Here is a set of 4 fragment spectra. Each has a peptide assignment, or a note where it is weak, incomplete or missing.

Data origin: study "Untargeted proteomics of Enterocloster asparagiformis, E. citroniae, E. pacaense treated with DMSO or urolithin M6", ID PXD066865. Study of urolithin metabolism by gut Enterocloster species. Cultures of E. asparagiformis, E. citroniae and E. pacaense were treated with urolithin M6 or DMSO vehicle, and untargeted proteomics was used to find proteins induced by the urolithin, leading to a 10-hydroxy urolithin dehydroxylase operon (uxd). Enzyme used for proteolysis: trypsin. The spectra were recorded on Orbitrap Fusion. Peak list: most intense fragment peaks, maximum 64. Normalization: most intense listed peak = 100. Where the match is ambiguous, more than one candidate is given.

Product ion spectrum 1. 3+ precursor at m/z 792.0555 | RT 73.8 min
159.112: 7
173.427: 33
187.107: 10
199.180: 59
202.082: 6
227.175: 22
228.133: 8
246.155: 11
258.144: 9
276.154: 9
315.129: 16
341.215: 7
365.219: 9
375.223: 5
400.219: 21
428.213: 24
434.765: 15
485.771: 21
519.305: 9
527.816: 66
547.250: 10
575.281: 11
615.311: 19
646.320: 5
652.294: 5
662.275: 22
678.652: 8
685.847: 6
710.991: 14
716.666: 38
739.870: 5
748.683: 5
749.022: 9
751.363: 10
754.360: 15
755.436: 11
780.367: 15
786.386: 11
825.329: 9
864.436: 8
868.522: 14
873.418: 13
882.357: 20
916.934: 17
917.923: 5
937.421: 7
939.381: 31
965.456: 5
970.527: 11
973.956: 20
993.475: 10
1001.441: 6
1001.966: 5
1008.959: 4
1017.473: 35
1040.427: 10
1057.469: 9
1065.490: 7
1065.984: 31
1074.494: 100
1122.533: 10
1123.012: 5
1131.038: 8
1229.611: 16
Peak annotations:
- 276.154: y2 +EK
- 375.223: y3 +V
- 970.527: y7
- 485.771: y7 2+
- 1229.611: y10 +GSD
- 615.311: y10 2+
- 780.367: y13 2+ +NTD
- 873.418: y14 2+ +K(+58.01)
- 916.934: y15 2+ +S
- 973.956: y16 2+ +N
- 1017.473: y17 2+ +S
- 678.652: y17 3+
- 1074.494: y18 2+ +N
- 716.666: y18 3+
- 1131.038: y19 2+ +I
- 754.360: y19 3+
- 227.175: b2 +II
- 341.215: b3 +N
- 258.144: y2-H2O
- 1008.959: y17-NH3 2+
- 1065.490: y18-H2O 2+
- 1065.984: y18-NH3 2+
- 199.180: a2
- 202.082: int. NS
- 228.133: int. IN
Top candidate: IINSNSK(+58.01)NTDGSDYRYLVEK
Probability: 75%
Precursor neutral mass: 2373.145 Da

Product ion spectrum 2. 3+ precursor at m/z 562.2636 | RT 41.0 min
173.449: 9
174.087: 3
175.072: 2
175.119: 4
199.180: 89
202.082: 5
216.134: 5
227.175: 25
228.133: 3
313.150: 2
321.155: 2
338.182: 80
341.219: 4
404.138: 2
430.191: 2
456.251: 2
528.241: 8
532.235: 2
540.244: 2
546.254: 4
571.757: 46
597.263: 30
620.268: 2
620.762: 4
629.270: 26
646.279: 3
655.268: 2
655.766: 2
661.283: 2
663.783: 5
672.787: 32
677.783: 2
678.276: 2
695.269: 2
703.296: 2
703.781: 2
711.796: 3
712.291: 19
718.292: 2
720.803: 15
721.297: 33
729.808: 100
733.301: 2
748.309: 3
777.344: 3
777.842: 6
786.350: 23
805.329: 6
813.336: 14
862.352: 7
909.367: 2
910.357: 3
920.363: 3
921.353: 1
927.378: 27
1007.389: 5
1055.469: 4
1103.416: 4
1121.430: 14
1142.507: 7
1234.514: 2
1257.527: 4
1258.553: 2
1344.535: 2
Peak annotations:
- 175.119: y1 +R
- 338.182: y2 +Y
- 540.244: y4 +SD
- 597.263: y5 +G
- 712.291: y6 +D
- 813.336: y7 +T
- 927.378: y8 +N
- 1055.469: y9 +K
- 528.241: y9 2+
- 1142.507: y10 +S
- 571.757: y10 2+
- 1257.527: y11 +N(+0.98)
- 629.270: y11 2+
- 672.787: y12 2+ +S
- 729.808: y13 2+ +N
- 786.350: y14 2+ +I
- 227.175: b2 +II
- 341.219: b3 +N
- 321.155: y2-NH3
- 695.269: y6-NH3
- 909.367: y8-H2O
- 910.357: y8-NH3
- 620.268: y11-H2O 2+
- 620.762: y11-NH3 2+
- 663.783: y12-H2O 2+
- 720.803: y13-H2O 2+
- 721.297: y13-NH3 2+
- 777.344: y14-H2O 2+
- 777.842: y14-NH3 2+
- 199.180: a2
- 174.087: int. NS-CO
- 202.082: int. NS
- 216.134: int. SK
- 228.133: int. IN
- 404.138: int. NSN(+0.98)S
- 430.191: int. INSN(+0.98)
Top candidate: IINSN(+0.98)SKNTDGSDYR
Probability: 99%
Modifications: deamidation on N5
Elemental formula: C68H109N21O29
Intensity explained: 88%
From protein: Argininosuccinate lyase (GPL26_29645, A0AA41FMU1)
Location: 513-527
Precursor neutral mass: 1683.769 Da

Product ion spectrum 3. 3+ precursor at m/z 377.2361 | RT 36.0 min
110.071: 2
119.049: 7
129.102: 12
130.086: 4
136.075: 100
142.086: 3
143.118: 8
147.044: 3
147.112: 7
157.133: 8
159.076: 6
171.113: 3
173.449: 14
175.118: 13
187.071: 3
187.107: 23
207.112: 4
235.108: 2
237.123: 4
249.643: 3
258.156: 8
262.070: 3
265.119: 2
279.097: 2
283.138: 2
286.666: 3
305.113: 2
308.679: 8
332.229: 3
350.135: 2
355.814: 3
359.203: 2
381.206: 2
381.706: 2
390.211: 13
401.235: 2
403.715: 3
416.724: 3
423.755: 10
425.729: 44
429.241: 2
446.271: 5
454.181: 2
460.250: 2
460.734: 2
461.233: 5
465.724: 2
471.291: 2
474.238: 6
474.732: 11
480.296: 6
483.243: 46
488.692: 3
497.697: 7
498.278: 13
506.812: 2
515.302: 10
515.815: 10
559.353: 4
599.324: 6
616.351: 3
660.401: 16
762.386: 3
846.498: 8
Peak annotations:
- 147.112: y1 +K
- 332.229: y3 +GK
- 446.271: y4 +N
- 559.353: y5 +I
- 660.401: y6 +T
- 846.498: y7 +K(+58.01)
- 423.755: y7 2+
- 480.296: y8 2+ +L
- 515.815: y9 2+ +A
- 171.113: b2 +VA
- 129.102: y1-H2O
- 130.086: y1-NH3
- 429.241: y4-NH3
- 471.291: y8-H2O 2+
- 506.812: y9-H2O 2+
- 143.118: a2
Top candidate: VALK(+58.01)TINGKK
Probability: 75%
Precursor neutral mass: 1128.686 Da

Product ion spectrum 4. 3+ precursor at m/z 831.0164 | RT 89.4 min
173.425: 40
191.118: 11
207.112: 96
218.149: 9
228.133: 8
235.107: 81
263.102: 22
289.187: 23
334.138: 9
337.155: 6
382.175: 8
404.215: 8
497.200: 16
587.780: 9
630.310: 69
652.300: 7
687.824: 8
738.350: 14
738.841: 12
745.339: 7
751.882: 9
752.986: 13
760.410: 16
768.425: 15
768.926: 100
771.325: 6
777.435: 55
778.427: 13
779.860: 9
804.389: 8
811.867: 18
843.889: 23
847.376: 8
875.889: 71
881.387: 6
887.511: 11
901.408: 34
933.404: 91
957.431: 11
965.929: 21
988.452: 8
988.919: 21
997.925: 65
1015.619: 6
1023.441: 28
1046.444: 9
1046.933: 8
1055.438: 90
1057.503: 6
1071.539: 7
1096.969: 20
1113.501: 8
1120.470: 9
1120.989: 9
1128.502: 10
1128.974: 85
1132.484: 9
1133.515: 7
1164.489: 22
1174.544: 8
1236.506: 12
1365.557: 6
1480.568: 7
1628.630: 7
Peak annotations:
- 218.149: y2 +AK
- 289.187: y3 +A
- 404.215: y4 +D
- 630.310: y6 +PE
- 745.339: y7 +D
- 1174.544: y10 +WSR
- 587.780: y10 2+
- 652.300: y11 2+ +E
- 687.824: y12 2+ +A
- 738.350: y13 2+ +T
- 811.867: y14 2+ +M(+15.99)
- 847.376: y15 2+ +A
- 875.889: y16 2+ +G
- 933.404: y17 2+ +N(+0.98)
- 997.925: y18 2+ +E
- 1055.438: y19 2+ +D
- 1128.974: y20 2+ +F
- 752.986: y20 3+
- 1164.489: y21 2+ +A
- 235.107: b2 +YA
- 382.175: b3 +F
- 497.200: b4 +D
- 779.860: y14-CH4SO 2+
- 843.889: y16-CH4SO 2+
- 901.408: y17-CH4SO 2+
- 965.929: y18-CH4SO 2+
- 988.919: y18-H2O 2+
- 1023.441: y19-CH4SO 2+
- 1046.444: y19-H2O 2+
- 1046.933: y19-NH3 2+
- 1096.969: y20-CH4SO 2+
- 1120.470: y20-NH3 2+
- 1132.484: y21-CH4SO 2+
- 207.112: a2
- 263.102: int. FD
- 334.138: int. AFD
Top candidate: YAFDEN(+0.98)GAM(+15.99)TAEWSRDPEDAAK
Probability: 99%
Modifications: deamidation on N6 and oxidation on M9
Elemental formula: C106H151N27O41S
Intensity explained: 71%
From protein: Argininosuccinate lyase (GPL26_29645, A0AA41FMU1)
Location: 208-229
Precursor neutral mass: 2490.027 Da